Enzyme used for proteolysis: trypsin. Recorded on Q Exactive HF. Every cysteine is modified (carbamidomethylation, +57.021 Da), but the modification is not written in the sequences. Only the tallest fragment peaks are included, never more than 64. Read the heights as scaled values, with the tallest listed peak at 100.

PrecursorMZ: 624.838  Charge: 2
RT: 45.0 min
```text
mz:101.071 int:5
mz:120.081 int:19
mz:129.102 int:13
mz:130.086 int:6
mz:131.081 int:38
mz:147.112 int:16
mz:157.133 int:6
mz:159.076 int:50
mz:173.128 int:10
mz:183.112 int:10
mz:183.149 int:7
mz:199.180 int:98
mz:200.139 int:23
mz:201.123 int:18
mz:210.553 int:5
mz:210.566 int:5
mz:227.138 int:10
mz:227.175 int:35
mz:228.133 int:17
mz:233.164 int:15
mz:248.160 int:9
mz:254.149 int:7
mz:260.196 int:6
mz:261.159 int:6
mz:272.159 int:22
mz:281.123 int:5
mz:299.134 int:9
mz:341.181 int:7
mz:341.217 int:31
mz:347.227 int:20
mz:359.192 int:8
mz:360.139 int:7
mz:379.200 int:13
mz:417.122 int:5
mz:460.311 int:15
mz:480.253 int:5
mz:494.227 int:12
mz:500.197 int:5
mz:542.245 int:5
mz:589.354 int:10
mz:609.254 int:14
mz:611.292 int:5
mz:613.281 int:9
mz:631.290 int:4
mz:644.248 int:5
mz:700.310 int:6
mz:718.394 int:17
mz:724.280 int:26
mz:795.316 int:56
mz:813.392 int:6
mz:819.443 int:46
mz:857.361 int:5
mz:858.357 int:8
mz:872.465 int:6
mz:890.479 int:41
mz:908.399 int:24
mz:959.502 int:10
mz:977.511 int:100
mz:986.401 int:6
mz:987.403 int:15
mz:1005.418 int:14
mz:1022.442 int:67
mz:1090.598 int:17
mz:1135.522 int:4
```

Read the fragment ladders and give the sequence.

The precursor at m/z 624.838, charge 2+, has a neutral mass of 1247.661 Da.

Stepping through the y ions from the C-terminus, beginning from water plus a proton (19.018):
y1 147.112: +128.094 = K
y2 260.196: +113.084 = L/I
y3 347.227: +87.031 = S
y4 460.311: +113.084 = L/I
y5 589.354: +129.043 = E
y6 718.394: +129.040 = E
y7 819.443: +101.049 = T
y8 890.479: +71.036 = A
y9 977.511: +87.032 = S
y10 1090.598: +113.087 = L/I
How far from the last y ion to MH+? 158.07 = a gap that may be A + S, or G + T (this step gives no order)

From a start of one proton (1.007), the b ions read from the N-terminal end:
b2 159.076: +158.069 = a gap that may be A + S, or G + T (this step gives no order)
b3 272.159: +113.083 = L/I
b4 359.192: +87.033 = S

So far the sequence reads (158.069 Da)LSATEELSLK, with masses in place of the unread parts. Mass does not tell L from I, so L stands for either.

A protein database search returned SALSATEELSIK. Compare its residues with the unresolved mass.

158.069 Da is SA, whose residues add up to 158.069.
Whole peptide: calculated 1247.661 Da, measured 1247.661.

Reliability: very high
Identified fragments:
147.11 y1
260.20 y2
347.23 y3
460.31 y4
589.35 y5
718.39 y6
819.44 y7
890.48 y8
977.51 y9
1090.60 y10
159.08 b2
272.16 b3
359.19 b4
129.10 y1-H2O
130.09 y1-NH3
872.47 y8-H2O
959.50 y9-H2O
480.25 y9-H2O 2+
254.15 b3-H2O
341.18 b4-H2O
131.08 a2
360.14 internal TEE
Likely co-fragmented peptide: LINLADDDMTK (2+), giving b2 227.18, y2 248.16, b3 341.22, y3 379.20, y4 494.23, y5 609.25, y6 724.28, y7 795.32, y8 908.40, y9 1022.44, y10 1135.52